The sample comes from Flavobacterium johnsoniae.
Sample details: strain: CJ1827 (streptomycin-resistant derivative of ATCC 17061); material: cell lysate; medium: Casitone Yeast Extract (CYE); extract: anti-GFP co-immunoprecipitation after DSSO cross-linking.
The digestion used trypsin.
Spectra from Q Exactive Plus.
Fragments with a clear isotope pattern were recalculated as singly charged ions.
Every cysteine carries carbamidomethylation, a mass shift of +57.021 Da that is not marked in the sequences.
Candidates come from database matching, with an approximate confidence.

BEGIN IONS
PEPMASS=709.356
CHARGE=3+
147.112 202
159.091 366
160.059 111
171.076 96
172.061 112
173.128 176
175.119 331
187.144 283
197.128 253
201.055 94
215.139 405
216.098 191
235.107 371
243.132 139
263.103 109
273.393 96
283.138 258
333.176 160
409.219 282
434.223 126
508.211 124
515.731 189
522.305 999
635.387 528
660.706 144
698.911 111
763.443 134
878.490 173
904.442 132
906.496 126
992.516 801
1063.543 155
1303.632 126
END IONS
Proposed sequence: ITSPANYTNTADNQIIYAR
P(correct): 0.90
Could also be: nothing close
Mods: none
Matched intensity: 63%
Bond coverage: 8 of 18
Source protein: T9SS type B sorting domain-containing protein (Fjoh_4934, A5FA40)
Protein positions: 413-431
Observed mass: 2125.046 Da
Interpreted peaks: 175.12 (y1), 409.22 (y3), 522.31 (y4), 635.39 (y5), 763.44 (y6), 992.52 (y8), 1063.54 (y9), 215.14 (b2), 197.13 (b2-18), 187.14 (a2), 216.10 (int TN), 235.11 (int YA), 283.14 (int PAN)